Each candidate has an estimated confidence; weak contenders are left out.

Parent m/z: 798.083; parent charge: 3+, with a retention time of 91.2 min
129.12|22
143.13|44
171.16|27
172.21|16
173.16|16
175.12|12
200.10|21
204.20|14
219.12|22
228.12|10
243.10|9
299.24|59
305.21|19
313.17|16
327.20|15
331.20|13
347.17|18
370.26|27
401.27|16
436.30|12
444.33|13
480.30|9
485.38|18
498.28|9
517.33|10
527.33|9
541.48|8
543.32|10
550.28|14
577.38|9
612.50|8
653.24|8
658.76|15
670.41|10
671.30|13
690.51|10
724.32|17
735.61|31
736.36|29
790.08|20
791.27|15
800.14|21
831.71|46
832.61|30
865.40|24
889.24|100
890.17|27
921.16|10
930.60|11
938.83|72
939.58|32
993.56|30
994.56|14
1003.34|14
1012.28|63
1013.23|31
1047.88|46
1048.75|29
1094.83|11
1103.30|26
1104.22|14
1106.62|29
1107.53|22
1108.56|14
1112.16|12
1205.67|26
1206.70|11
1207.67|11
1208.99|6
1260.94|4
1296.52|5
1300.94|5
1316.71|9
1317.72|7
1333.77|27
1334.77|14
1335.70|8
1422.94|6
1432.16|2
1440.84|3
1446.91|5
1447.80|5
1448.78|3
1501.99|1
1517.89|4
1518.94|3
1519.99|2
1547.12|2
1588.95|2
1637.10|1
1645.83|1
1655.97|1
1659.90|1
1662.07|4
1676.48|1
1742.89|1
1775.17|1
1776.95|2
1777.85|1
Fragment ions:
* 204.20 = y2 +GK
* 305.21 = y3 +T
* 436.30 = y4 +M
* 550.28 = y5 +N
* 736.36 = y6 +W
* 865.40 = y7 +E
* 993.56 = y8 +K
* 1106.62 = y9 +L
* 1205.67 = y10 +V
* 1333.77 = y11 +Q
* 1446.91 = y12 +I
* 724.32 = y12++
* 1517.89 = y13 +A
* 1662.07 = y15 +GS
* 831.71 = y15++
* 1776.95 = y16 +D
* 889.24 = y16++
* 938.83 = y17++ +V
* 1012.28 = y18++ +F
* 1047.88 = y19++ +A
* 171.16 = b2 +AV
* 299.24 = b3 +Q
* 370.26 = b4 +A
* 517.33 = b5 +F
* 129.12 = y1-H2O
* 1316.71 = y11-NH3
* 143.13 = a2
* 994.56 = y8 isotope
* 1107.53 = y9 isotope
* 1206.70 = y10 isotope
* 1317.72 = y11-NH3 isotope
* 1334.77 = y11 isotope
* 1447.80 = y12 isotope
* 1518.94 = y13 isotope
* 1777.85 = y16 isotope
Sequence: AVQAFVDGSAIQVLKEWNMTGK 99%
Elemental formula: C107H170N28O32S | Backbone bonds with an ion: 18 of 21 | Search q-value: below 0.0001

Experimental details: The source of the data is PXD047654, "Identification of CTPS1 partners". Species sampled: Homo sapiens. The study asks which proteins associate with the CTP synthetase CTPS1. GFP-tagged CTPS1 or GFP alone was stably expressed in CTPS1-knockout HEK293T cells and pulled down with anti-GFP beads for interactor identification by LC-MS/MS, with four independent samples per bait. Recorded for this sample: strain: HEK293T; material: cells; extract: GFP-Trap immunoprecipitate, on-bead tryptic digest. Digest: trypsin. The instrument was Orbitrap Fusion, and the fragmentation method was HCD. Low-resolution MS/MS; allow 0.5 m/z on fragment masses.